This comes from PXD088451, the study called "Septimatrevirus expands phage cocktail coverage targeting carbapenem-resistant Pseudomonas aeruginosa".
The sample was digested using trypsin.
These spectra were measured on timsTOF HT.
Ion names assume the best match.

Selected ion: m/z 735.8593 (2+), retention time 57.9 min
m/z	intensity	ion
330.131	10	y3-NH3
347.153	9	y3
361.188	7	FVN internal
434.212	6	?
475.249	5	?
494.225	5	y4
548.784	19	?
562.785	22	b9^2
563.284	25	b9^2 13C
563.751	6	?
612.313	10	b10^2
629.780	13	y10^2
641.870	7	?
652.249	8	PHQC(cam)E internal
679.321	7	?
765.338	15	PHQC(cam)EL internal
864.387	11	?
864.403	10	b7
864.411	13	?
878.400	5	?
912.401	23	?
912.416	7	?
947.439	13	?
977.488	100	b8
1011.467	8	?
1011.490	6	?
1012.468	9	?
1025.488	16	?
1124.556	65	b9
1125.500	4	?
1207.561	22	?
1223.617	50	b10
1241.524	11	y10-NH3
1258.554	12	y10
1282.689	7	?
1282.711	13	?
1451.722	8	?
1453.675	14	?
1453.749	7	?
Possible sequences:
1. VIPHQC(cam)ELFVND (85%)
Modified residues: carbamidomethylation on C6
Monoisotopic mass: 1469.6973 Da
Matched intensity: 61%
Bonds covered: 5 of 11
Protein: Uncharacterized protein (A0A6M4B9Q4)
Precursor neutral mass: 1469.704 Da
Cleavage: one end was not made by the enzyme
Order taken from the database: V1-I2, P3-E7, N11-D12